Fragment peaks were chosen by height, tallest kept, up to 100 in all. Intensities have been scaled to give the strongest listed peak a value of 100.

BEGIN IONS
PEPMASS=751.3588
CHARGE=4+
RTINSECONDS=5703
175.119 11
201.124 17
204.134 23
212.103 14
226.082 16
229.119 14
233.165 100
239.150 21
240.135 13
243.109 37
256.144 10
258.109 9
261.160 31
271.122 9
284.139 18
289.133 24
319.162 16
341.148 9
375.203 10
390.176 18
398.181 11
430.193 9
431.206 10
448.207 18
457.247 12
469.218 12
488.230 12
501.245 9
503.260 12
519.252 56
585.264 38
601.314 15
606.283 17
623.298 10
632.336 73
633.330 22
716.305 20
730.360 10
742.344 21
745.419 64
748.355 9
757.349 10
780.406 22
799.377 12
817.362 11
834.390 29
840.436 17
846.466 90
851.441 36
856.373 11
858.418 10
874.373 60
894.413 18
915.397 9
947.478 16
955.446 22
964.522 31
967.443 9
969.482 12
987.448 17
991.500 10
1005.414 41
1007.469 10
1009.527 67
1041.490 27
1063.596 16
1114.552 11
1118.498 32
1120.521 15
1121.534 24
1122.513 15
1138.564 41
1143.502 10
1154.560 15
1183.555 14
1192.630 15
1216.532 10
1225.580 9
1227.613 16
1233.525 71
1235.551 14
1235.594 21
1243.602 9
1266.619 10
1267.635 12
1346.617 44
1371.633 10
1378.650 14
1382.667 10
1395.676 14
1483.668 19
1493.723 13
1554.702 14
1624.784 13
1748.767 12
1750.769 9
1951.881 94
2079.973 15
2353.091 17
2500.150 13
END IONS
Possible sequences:
#1 FLNQFIC[+57.0215]KPNWAHIDLMGTMHEDGK 99%
Mods: carbamidomethylation on C7 | Molecular formula: C134H200N36O37S3 | Share of listed intensity explained: 37% | Bond coverage: 18 of 24 | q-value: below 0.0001 | Precursor neutral mass: 3001.406 Da | Residues the ladder does not order: F1-L2, I6-C7, P9-W11, G18-T19, G24-K25
Peak labels: 233.165: a2, 1951.881: y17, 1233.525: y11, 874.373: y8, 1346.617: y12, 1005.414: y9, 585.264: y5, 1118.498: y10, 261.160: b2, 204.134: y2, 742.344: y13²⁺, 716.305: y6, 1483.668: y13, 448.207: y4, 390.176: internal NQF, 2353.091: y20, 606.283: internal PNWAH, 319.162: y3, 2079.973: y18, 1554.702: y14, 2500.150: y21, 469.218: internal PNWA, 503.260: b4, 398.181: internal PNW, 375.203: b3, 1371.633: y23²⁺, 967.443: y17-H2O²⁺, 430.193: y4-H2O
Probably mixed in: QKPWFGIEQEYTLLETNR (3+, m/z 751.38): 175.119: y1, 519.252: y4, 632.336: y5, 745.419: y6, 846.466: y7, 1009.527: y8, 1395.676: y11

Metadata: Sample details: organism: Cuerna striata; material: spermatostyles (pooled from several males); extract: SDS-PAGE gel slice, in-gel tryptic digest; fraction: gel slice 3. enzyme=trypsin. Measurements were performed with Orbitrap Fusion Lumos as the instrument.